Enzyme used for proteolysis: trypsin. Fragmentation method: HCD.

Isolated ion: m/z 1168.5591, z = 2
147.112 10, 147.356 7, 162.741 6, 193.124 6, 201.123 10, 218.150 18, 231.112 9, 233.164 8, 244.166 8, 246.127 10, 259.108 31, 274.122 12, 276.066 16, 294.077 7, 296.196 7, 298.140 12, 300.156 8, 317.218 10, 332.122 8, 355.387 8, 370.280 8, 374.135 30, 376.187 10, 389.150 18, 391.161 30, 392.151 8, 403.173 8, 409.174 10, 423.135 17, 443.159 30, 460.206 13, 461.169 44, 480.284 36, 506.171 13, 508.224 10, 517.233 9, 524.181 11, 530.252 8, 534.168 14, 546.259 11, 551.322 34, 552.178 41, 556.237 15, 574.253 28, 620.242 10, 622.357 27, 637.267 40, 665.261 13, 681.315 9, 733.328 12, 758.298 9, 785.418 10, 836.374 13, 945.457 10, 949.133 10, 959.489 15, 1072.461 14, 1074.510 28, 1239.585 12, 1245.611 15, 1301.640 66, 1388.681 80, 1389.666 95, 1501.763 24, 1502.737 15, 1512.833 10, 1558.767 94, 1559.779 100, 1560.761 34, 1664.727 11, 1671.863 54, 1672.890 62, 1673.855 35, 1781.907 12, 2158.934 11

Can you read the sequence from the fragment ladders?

Precursor neutral mass is 2335.104 Da (m/z 1168.5591, charge state 2+).

y ions in order from the C-terminus, measured from water plus a proton (19.018):
y1 147.112: +128.094 = K
y2 218.150: +71.038 = A
y3 317.218: +99.068 = V
y4 480.284: +163.066 = Y
y5 551.322: +71.038 = A
y6 622.357: +71.035 = A
y7 785.418: +163.061 = Y
y9 959.489: +174.071 = a mass that would fit S + S
y10 1074.510: +115.021 = D
y ion 1301.640: +227.130 = a gap consistent with A + R, or L/I + N, or Q + V
y ion 1388.681: +87.041 = S
y ion 1501.763: +113.082 = L/I
y ion 1558.767: +57.004 = G
y ion 1671.863: +113.096 = L/I
Last y ion to whole peptide (MH+): 664.25 = residues not identified by this step

We read the b series from the N-terminus, starting from a proton (1.007):
b ion 392.151: +391.144 = residues not identified by this step
b ion 552.178: +160.027 = C(+57.02)
b ion 665.261: +113.083 = L/I

Partial sequence: {391.144}C(cam)LLGLS{227.130}D{174.071}YAAYVAK. L = Leu or Ile.

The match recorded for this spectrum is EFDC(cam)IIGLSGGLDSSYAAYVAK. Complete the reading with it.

391.144 = EFD (calculated 391.138)
227.130 = GGL (calculated 227.127)
174.071 = SS (calculated 174.064)
Peptide mass: 2335.104 Da (calculated).

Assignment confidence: near certain, 99%
Peak labels: [(147.112, "y1"), (218.150, "y2"), (317.218, "y3"), (480.284, "y4"), (551.322, "y5"), (622.357, "y6"), (785.418, "y7"), (959.489, "y9"), (1074.510, "y10"), (1301.640, "y13"), (1388.681, "y14"), (1501.763, "y15"), (1558.767, "y16"), (1671.863, "y17"), (392.151, "b3"), (552.178, "b4"), (665.261, "b5"), (201.123, "y2-NH3"), (259.108, "b2-H2O"), (374.135, "b3-H2O"), (534.168, "b4-H2O"), (524.181, "a4"), (637.267, "a5"), (246.127, "int C(cam)I-CO"), (274.122, "int C(cam)I"), (276.066, "int DC(cam)"), (389.150, "int DC(cam)I"), (409.174, "int SSYA"), (423.135, "int FDC(cam)"), (1559.779, "y16+i")]